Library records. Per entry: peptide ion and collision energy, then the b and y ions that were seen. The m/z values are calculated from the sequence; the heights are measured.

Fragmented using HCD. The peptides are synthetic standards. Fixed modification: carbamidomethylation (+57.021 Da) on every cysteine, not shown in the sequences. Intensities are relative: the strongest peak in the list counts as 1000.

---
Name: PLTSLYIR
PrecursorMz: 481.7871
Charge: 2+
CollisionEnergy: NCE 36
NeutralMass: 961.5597
peak_mz: [175.12, 211.14, 288.20, 312.19, 451.27, 564.35, 651.38, 752.43, 865.51]
rel: [170, 210, 30, 30, 80, 80, 280, 1000, 450]
assignment: ["y_1", "b_2", "y_2", "b_3", "y_3", "y_4", "y_5", "y_6", "y_7"]

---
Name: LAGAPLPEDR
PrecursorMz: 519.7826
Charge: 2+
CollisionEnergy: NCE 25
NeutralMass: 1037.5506
peak_mz: [175.12, 185.13, 242.15, 290.15, 313.19, 363.69, 399.21, 410.24, 463.24, 516.24, 523.32, 629.33, 726.38, 797.42, 854.44, 925.47]
rel: [20, 150, 290, 20, 250, 230, 20, 10, 20, 140, 20, 20, 1000, 20, 280, 60]
assignment: ["y_1", "b_2", "b_3", "y_2", "b_4", "y_6(2+)", "y_7(2+)", "b_5", "y_9(2+)", "y_4", "b_6", "y_5", "y_6", "y_7", "y_8", "y_9"]

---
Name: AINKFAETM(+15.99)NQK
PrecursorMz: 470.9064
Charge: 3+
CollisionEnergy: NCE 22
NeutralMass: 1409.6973
peak_mz: [147.11, 185.13, 319.15, 389.21, 536.25, 556.77, 574.33, 613.80, 637.30, 645.37, 670.34, 766.34, 774.41, 837.38, 984.45]
rel: [10, 120, 30, 20, 40, 40, 20, 1000, 100, 30, 90, 40, 30, 50, 70]
assignment: ["y_1", "b_2", "y_5(2+)", "y_3", "y_4", "y_9(2+)", "b_5", "y_10(2+)", "y_5", "b_6", "y_11(2+)", "y_6", "b_7", "y_7", "y_8"]

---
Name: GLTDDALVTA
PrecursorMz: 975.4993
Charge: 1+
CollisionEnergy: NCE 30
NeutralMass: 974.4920
peak_mz: [171.11, 191.10, 272.16, 387.19, 502.21, 573.25, 686.34, 785.40]
rel: [180, 170, 250, 290, 280, 1000, 660, 220]
assignment: ["b_2", "y_2", "b_3", "b_4", "b_5", "b_6", "b_7", "b_8"]

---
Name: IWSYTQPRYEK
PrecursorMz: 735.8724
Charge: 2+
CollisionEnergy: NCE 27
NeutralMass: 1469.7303
peak_mz: [147.11, 300.17, 387.20, 439.22, 461.24, 542.77, 586.29, 595.32, 651.31, 662.82, 679.33, 692.37, 779.37, 820.43, 921.48, 1032.53, 1084.54, 1171.57, 1195.59, 1324.63, 1357.65]
rel: [40, 400, 110, 20, 10, 40, 220, 10, 10, 10, 440, 360, 30, 120, 230, 10, 190, 1000, 20, 60, 50]
assignment: ["y_1", "b_2", "b_3", "y_3", "y_7(2+)", "y_8(2+)", "y_9(2+)", "y_4", "b_5", "b_10(2+)", "y_10(2+)", "y_5", "b_6", "y_6", "y_7", "b_8", "y_8", "y_9", "b_9", "b_10", "y_10"]

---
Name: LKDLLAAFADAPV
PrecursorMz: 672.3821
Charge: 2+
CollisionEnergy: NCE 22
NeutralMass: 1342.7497
peak_mz: [215.14, 242.19, 286.18, 470.30, 472.24, 529.80, 565.32, 583.38, 613.84, 619.31, 654.42, 690.35, 725.46, 761.38, 872.52, 943.56, 1058.59, 1129.63]
rel: [1000, 20, 110, 30, 60, 30, 20, 100, 20, 110, 90, 60, 140, 50, 110, 50, 100, 680]
assignment: ["y_2", "b_2", "y_3", "b_4", "y_5", "b_10(2+)", "b_11(2+)", "b_5", "b_12(2+)", "y_6", "b_6", "y_7", "b_7", "y_8", "b_8", "b_9", "b_10", "b_11"]

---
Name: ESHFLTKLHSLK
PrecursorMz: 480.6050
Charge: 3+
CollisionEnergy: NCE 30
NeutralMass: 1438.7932
peak_mz: [147.11, 217.08, 242.65, 260.20, 299.19, 347.23, 354.14, 363.24, 413.76, 422.22, 470.30, 484.29, 501.21, 543.84, 547.29, 597.37, 612.37, 614.29, 647.35, 655.88, 715.34, 725.47, 826.51, 939.60, 1086.67]
rel: [1000, 91, 394, 182, 394, 545, 394, 242, 394, 91, 333, 939, 303, 939, 151, 879, 485, 394, 576, 182, 212, 212, 303, 91, 61]
assignment: ["y_1", "b_2", "y_4(2+)", "y_2", "y_5(2+)", "y_3", "b_3", "y_6(2+)", "y_7(2+)", "b_7(2+)", "y_8(2+)", "y_4", "b_4", "y_9(2+)", "b_9(2+)", "y_5", "y_10(2+)", "b_5", "b_11(2+)", "y_11(2+)", "b_6", "y_6", "y_7", "y_8", "y_9"]

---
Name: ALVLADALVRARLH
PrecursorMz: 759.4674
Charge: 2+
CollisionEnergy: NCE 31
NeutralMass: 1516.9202
peak_mz: [156.08, 185.13, 269.16, 284.20, 397.28, 425.26, 468.30, 496.30, 525.81, 561.33, 583.34, 617.87, 625.39, 652.40, 654.38, 667.41, 681.93, 751.47, 767.47, 935.59, 1022.64, 1050.62, 1121.65]
rel: [190, 160, 50, 210, 50, 10, 1000, 40, 20, 10, 30, 40, 240, 20, 30, 40, 90, 340, 20, 20, 30, 20, 20]
assignment: ["y_1", "b_2", "y_2", "b_3", "b_4", "y_3", "y_8(2+)", "y_4", "y_9(2+)", "y_10(2+)", "b_6", "y_11(2+)", "b_12(2+)", "y_5", "b_7", "y_12(2+)", "b_13(2+)", "y_6", "b_8", "y_8", "b_10", "y_9", "y_10"]